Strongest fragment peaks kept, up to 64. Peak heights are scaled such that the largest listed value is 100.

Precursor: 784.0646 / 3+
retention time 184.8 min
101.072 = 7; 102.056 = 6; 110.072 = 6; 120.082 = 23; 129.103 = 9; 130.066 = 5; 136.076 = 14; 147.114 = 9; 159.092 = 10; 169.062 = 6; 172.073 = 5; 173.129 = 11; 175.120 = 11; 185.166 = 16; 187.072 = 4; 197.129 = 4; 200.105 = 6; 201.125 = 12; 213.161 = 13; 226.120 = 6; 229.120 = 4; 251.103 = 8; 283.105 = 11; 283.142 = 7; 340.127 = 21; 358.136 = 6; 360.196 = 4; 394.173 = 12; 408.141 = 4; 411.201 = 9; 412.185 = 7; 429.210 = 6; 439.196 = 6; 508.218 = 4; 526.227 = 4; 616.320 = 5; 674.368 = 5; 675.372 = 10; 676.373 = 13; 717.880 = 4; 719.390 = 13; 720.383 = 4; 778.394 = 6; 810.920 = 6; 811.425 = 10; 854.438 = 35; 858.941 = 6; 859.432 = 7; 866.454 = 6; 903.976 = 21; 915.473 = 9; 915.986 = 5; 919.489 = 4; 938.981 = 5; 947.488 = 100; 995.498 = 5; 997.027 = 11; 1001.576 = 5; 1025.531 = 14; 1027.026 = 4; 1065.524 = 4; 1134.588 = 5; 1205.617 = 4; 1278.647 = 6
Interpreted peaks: [(102.056, "a_1"), (120.082, "F immonium"), (136.076, "Y immonium"), (159.092, "W immonium"), (169.062, "b_2-H2O"), (172.073, "internal GN"), (175.120, "y_1"), (187.072, "b_2"), (201.125, "internal VE-CO"), (229.120, "internal VE"), (283.105, "b_3-H2O"), (340.127, "b_4-H2O"), (358.136, "b_4"), (360.196, "y_6++"), (439.196, "b_5-H2O"), (526.227, "b_6-H2O"), (717.880, "y_12++"), (719.390, "y_6"), (778.394, "precursor-NH3+++"), (810.920, "y_13++"), (811.425, "y_13++ M+1"), (854.438, "y_14++"), (866.454, "y_7"), (903.976, "y_15++"), (938.981, "y_16-NH3++"), (947.488, "y_16++"), (995.498, "y_8"), (997.027, "y_17++"), (1025.531, "y_18++"), (1278.647, "y_11")]
Best candidate: EGNGVSVSWRPSVEFPGNLYR
Confidence: 0.99
Modifications: none
Calculated mass: 2349.1502 Da
Precursor error: +9.3 ppm
Share of listed intensity explained: 62%
Bonds covered: 13 of 20
Taxon: Homo sapiens
Stretches of unproven order: E1-G2, P11-V13, P16-Y20

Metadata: The sample under study is from Homo sapiens. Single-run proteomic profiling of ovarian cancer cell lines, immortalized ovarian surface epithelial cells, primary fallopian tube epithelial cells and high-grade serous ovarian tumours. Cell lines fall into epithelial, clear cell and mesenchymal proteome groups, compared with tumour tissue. Recorded for this sample: material: cell line; clinical group: cervical cancer; strain: ME180. enzyme=trypsin. MS2 fragmentation method: HCD.